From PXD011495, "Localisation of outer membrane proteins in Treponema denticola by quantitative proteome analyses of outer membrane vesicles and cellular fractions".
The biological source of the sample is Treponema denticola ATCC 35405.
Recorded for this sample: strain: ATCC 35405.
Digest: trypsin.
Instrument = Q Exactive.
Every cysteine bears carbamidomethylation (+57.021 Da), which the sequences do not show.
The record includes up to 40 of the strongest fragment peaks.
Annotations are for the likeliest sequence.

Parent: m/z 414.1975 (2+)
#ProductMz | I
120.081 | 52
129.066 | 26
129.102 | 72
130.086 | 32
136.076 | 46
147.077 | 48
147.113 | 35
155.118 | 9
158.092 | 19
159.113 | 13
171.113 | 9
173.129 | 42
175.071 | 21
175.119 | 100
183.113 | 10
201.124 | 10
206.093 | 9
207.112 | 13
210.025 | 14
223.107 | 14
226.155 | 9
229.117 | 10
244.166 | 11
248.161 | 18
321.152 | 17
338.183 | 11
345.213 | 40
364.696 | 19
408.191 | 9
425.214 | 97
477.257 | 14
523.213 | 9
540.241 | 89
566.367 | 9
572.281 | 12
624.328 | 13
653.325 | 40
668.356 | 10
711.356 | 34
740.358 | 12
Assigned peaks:
175.119,y1 +R
338.183,y2 +Y
425.214,y3 +S
540.241,y4 +D
653.325,y5 +L
740.358,y6 +S
175.071,b2 +SS
158.092,y1-NH3
321.152,y2-NH3
408.191,y3-NH3
523.213,y4-NH3
147.077,a2
173.129,int SL-CO
183.113,int SL-H2O
201.124,int SL
229.117,int LD
136.076,Imm-Y
Interpretation: SSLDSYR (prob. 99%)
PTMs: none; Formula: C34H54N10O14; Error: -2.0 ppm; Share of listed intensity explained: 55%; Organism: Treponema denticola; Observed mass: 826.380 Da; Residues whose order the peaks leave open: none